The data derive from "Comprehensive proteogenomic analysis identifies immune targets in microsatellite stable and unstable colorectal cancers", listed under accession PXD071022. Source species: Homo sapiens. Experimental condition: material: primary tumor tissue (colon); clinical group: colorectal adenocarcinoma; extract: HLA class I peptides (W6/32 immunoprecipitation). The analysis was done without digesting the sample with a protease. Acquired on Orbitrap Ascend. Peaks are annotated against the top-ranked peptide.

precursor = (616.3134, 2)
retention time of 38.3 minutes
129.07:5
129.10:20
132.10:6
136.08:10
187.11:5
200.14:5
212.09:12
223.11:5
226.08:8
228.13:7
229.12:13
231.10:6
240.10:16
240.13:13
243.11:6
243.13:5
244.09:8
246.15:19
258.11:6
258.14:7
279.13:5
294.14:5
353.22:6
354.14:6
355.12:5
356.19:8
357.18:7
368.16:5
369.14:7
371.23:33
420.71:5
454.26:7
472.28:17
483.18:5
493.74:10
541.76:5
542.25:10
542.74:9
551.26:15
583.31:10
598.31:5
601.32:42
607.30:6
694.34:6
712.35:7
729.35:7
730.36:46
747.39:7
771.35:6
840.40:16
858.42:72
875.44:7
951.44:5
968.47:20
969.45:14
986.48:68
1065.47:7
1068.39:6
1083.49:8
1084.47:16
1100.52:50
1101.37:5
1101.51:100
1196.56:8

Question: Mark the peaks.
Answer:
| m/z | ion |
|---|---|
| 132.10 | y1 |
| 246.15 | y2 |
| 258.14 | b2 |
| 371.23 | b3 |
| 472.28 | b4 |
| 601.32 | b5 |
| 730.36 | b6 |
| 858.42 | b7 |
| 986.48 | b8 |
| 493.74 | b8^2 |
| 1100.52 | b9 |
| 228.13 | y2-H2O |
| 229.12 | y2-NH3 |
| 356.19 | y3-H2O |
| 357.18 | y3-NH3 |
| 240.13 | b2-H2O |
| 353.22 | b3-H2O |
| 454.26 | b4-H2O |
| 583.31 | b5-H2O |
| 712.35 | b6-H2O |
| 840.40 | b7-H2O |
| 420.71 | b7-H2O^2 |
| 968.47 | b8-H2O |
| 969.45 | b8-NH3 |
| 1083.49 | b9-NH3 |
| 541.76 | b9-H2O^2 |
| 542.25 | b9-NH3^2 |
| 607.30 | prec-H2O^2 |
| 231.10 | int(TE) |
| 240.10 | int(EQ-H2O) |
| 243.11 | int(QN) |
| 243.13 | int(EL) |
| 258.11 | int(EQ) |

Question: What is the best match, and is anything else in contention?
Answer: KELTEEQQNL, firm, 99%

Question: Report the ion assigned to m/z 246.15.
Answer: m/z 246.15 represents y2, namely the last 2 residues (NL), charge 1+.

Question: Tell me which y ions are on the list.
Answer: y1 and y2.